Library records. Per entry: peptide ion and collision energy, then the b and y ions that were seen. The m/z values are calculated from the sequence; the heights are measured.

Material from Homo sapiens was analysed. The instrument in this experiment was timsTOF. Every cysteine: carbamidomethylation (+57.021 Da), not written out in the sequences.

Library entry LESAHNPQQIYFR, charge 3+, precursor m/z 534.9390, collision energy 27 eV
243.134	38 [b2]
439.212	44 [b8^2]
476.256	55 [y7^2]
485.251	19 [y3]
503.241	100 [b9^2]
538.262	14 [b5]
598.335	41 [y4]
601.807	47 [y9^2]
637.325	26 [y10^2]
652.305	50 [b6]
680.841	50 [y11^2]
726.393	73 [y5]
745.363	38 [y12^2]
749.358	22 [b7]
854.452	15 [y6]
877.416	17 [b8]
951.505	22 [y7]
1005.475	38 [b9]
1065.548	29 [y8]

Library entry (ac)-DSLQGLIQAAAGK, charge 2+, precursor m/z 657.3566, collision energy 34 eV
204.134	100 [y2]
275.171	47 [y3]
417.246	58 [y5]
656.325	71 [b6]
658.388	43 [y7]
956.552	35 [y10]
968.505	47 [b9]
1069.636	29 [y11]
1110.579	57 [b11]

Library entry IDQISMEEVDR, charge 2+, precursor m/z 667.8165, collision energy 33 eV
229.118	26 [b2]
290.146	49 [y2]
357.177	77 [b3]
389.214	12 [y3]
470.261	38 [b4]
518.257	33 [y4]
557.293	28 [b5]
647.299	52 [y5]
778.340	71 [y6]
817.376	21 [b7]
865.372	100 [y7]
978.456	66 [y8]
1106.515	25 [y9]
1221.542	24 [y10]